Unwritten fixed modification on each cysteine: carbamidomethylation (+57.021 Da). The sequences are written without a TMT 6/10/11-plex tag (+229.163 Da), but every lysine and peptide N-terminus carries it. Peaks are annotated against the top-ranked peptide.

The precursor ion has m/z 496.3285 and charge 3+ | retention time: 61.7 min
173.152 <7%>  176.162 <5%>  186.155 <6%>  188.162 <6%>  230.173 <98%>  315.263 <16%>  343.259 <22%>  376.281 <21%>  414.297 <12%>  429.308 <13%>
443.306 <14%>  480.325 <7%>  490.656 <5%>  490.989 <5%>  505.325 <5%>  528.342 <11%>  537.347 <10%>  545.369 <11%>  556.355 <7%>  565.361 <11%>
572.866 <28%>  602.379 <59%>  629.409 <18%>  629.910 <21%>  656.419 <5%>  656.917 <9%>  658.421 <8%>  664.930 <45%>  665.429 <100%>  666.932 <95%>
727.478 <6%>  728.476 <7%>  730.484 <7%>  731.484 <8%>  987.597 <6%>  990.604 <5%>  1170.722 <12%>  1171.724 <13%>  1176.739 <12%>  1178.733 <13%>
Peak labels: 376.281 y1 +K; 505.325 y2 +Q(deam); 602.379 y3 +P; 480.325 y4 2+ +K; 537.347 y5 2+ +N; 572.866 y6 2+ +A; 343.259 b1 +L; 414.297 b2 +A; 528.342 b3 +N; 443.306 b4 2+ +K; 556.355 b6 2+ +PQ(deam); 315.263 a1; 490.656 precursor-NH3 3+; 230.173 whole tag; 490.989 precursor-NH3 3+ isotope
Proposed peptide: LANKPQ(deam)K
Posterior probability: 0.99
Modifications: deamidation on Q6; Calculated mass: 1485.9487 Da; Precursor error: +10.0 ppm; Cleavages seen: 6 of 6; Source protein: Large ribosomal subunit protein uL3 (rplC, Q250N2); Organism: Desulfitobacterium hafniense; Precursor neutral mass: 1485.964 Da; Order not fixed by the main ion series: none

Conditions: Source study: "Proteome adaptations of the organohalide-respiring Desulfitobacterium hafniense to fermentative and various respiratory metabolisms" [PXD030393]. Species sampled: Desulfitobacterium hafniense DCB-2. Recorded for this sample: strain: DCB-2; material: cells; extract: OFF-Gel peptide fraction; fraction: 11. Enzyme used for proteolysis: trypsin. Spectra were recorded on Orbitrap Fusion Lumos using HCD fragmentation.